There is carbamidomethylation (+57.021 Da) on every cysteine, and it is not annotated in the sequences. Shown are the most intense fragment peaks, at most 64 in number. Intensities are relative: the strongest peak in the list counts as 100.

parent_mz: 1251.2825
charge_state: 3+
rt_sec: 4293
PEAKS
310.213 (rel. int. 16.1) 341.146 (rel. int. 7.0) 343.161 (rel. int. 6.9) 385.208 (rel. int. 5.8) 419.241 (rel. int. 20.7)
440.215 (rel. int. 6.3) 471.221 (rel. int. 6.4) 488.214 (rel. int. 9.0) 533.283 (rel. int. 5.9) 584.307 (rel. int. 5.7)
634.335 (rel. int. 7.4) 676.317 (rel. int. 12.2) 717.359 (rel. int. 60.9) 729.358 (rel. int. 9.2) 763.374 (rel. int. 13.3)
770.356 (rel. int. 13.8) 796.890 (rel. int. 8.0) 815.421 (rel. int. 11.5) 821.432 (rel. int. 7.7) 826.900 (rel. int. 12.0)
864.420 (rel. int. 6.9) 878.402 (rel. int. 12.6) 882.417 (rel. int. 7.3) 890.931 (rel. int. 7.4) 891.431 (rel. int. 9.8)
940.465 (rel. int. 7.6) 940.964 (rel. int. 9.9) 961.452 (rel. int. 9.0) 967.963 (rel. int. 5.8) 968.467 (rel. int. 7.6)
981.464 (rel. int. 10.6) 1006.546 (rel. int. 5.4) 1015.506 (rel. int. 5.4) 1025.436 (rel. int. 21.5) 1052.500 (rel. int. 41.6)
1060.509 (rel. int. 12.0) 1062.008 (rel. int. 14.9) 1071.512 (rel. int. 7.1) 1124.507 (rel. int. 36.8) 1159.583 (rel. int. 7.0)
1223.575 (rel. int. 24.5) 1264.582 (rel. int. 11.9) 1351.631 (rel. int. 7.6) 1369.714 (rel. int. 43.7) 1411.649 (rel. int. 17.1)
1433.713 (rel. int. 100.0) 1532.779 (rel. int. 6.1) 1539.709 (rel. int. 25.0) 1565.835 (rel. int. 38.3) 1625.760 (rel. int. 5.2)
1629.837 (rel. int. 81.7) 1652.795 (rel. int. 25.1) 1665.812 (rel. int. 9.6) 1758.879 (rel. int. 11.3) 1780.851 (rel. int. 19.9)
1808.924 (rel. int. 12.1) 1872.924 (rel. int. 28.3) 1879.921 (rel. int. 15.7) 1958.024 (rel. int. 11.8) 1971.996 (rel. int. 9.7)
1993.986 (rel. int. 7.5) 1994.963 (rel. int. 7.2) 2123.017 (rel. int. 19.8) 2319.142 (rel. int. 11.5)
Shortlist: {"STPVLWHCAPDFQLQVNEPVPLVVM(ox)DETNPFR": "99%"}
Chemical formula: C169H255N43O50S2; Monoisotopic mass: 3750.8174 Da; Matched intensity: 89%; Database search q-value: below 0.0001; Species: Photorhabdus laumondii; Observed mass: 3750.826 Da; Order taken from the database: S1-V4, L5-H7, P10-D11, P21-L22, P30-R32
Ion assignments:
mz,ion
1433.713,y12
1629.837,y14
717.359,y12(2+)
1369.714,y12-CH4SO
1052.500,b9
1565.835,y14-CH4SO
1124.507,y9
1872.924,y16
1652.795,b14
1539.709,b13
1223.575,y10
1025.436,y8
419.241,y3
1780.851,b15
2123.017,b18
1411.649,b12
310.213,internal-PVL
1879.921,b16
1062.008,b18(2+)
770.356,b13(2+)
763.374,y6
878.402,y7
1808.924,y16-CH4SO
1060.509,y9-CH4SO
826.900,b14(2+)
1264.582,b11
815.421,y14(2+)
2319.142,b20
1758.879,y15
981.464,b8
940.964,b16(2+) iso1
891.431,b15(2+) iso1
1971.996,y17
729.358,internal-PDFQLQ
488.214,internal-PDFQ
961.452,y8-CH4SO
821.432,b7
940.465,b16(2+)
634.335,y5
890.931,b15(2+)
882.417,b15-NH3(2+)
341.146,internal-NEP
1159.583,y10-CH4SO
343.161,internal-VNE
471.221,internal-QVNE
440.215,internal-VNEP
1532.779,y13
533.283,y4
385.208,b4

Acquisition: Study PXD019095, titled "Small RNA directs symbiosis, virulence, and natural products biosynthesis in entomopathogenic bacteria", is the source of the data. Sample origin: Photorhabdus laumondii. Digestion was done with trypsin. The spectra were recorded on Q Exactive.